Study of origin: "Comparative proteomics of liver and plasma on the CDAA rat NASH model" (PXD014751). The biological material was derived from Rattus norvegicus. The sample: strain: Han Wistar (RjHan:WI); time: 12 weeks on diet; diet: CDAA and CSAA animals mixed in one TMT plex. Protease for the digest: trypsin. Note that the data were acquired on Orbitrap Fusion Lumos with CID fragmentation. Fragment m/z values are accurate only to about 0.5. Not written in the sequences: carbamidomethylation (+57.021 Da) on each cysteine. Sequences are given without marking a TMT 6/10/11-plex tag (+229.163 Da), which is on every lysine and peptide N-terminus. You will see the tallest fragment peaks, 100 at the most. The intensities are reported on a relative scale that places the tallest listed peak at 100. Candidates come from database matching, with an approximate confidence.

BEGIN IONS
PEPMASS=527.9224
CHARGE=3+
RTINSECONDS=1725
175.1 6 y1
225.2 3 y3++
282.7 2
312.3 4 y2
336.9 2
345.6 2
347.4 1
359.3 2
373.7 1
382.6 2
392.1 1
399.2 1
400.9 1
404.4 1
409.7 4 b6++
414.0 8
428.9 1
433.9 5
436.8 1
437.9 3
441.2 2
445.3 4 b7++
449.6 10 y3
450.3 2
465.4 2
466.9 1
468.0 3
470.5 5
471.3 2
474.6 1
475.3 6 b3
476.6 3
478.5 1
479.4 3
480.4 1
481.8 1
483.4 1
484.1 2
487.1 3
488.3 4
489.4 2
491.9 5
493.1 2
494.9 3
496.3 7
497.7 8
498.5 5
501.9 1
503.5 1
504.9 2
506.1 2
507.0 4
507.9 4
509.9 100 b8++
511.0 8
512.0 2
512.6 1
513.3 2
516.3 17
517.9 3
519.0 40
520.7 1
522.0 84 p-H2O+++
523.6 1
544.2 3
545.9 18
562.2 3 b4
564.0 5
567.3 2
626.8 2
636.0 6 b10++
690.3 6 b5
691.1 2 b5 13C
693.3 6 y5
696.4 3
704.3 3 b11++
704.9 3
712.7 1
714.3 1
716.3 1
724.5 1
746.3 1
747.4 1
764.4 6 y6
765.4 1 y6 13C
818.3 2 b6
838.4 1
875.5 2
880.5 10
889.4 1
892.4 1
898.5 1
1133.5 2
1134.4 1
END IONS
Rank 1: SSASQQAEDHHR (confident, 99%)
Theoretical neutral mass: 1580.7494 Da
Precursor mass error: -2.6 ppm
Bond coverage: 9 of 11
Observed mass: 1580.745 Da
Specificity: one end was not made by the enzyme